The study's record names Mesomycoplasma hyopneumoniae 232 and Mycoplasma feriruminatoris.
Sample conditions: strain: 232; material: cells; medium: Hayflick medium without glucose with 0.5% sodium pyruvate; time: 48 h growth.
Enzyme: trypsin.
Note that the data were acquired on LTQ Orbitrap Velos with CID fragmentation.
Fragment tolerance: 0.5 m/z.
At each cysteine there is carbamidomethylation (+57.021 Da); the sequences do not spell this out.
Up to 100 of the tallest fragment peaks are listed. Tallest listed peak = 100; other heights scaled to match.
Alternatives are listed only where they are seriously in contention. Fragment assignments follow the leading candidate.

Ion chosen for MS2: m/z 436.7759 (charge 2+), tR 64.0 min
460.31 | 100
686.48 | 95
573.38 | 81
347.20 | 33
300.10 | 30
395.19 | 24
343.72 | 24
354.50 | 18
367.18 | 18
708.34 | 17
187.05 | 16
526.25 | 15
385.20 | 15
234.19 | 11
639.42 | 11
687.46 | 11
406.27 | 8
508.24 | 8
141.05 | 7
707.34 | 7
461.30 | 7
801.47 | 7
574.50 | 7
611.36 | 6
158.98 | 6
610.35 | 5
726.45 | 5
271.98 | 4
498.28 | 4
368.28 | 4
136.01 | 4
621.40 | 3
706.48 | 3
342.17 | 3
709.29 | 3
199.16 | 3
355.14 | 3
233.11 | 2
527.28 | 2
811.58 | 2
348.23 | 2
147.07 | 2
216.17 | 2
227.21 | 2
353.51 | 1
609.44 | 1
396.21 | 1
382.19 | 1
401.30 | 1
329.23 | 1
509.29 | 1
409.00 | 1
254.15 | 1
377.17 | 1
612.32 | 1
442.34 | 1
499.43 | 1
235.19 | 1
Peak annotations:
ion	m/z
y1	147.07
y2	234.19
y3	347.20
y4	460.31
y5	573.38
y6	686.48
y6²⁺	343.72
y7	801.47
b2	187.05
b3	300.10
b5	526.25
b6	639.42
b7	726.45
b4-H2O	395.19
b5-H2O	508.24
b6-H2O	621.40
b7-H2O	708.34
a2	158.98
a4	385.20
a5	498.28
a6	611.36
b4-H2O iso1	396.21
y4 iso1	461.30
b5-H2O iso1	509.29
b5 iso1	527.28
y5 iso1	574.50
y6 iso1	687.46
b7-H2O iso1	709.29
Putative peptide: ADLLIISK
Estimated confidence: 99%
Elemental formula: C40H73N9O12
Error: -0.7 ppm
Matched intensity: 83%
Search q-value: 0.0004
Species: Mesomycoplasma hyopneumoniae
Observed mass: 871.537 Da
Residues whose order the peaks leave open: none